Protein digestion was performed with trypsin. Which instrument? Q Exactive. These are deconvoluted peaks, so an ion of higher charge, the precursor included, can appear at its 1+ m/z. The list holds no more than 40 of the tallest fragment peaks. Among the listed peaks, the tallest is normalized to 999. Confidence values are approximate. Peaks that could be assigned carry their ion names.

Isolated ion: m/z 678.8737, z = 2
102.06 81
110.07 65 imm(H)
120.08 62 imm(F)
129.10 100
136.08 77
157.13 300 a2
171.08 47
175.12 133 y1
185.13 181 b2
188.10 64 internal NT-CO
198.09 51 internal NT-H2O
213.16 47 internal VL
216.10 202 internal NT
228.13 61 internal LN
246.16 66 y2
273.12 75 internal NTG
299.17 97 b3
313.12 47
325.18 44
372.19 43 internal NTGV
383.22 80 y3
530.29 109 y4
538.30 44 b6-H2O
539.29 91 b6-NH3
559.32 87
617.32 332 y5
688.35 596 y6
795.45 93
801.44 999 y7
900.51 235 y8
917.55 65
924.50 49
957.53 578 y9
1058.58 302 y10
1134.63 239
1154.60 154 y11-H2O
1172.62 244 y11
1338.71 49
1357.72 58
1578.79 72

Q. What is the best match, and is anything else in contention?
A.
1) ALNTGVLASFHAR (confident)

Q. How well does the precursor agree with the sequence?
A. The m/z should be 678.8728 in theory, so the error is +1.4 ppm.

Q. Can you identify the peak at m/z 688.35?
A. m/z 688.35 is due to y6, that is, the last 6 residues (ASFHAR), charge 1+.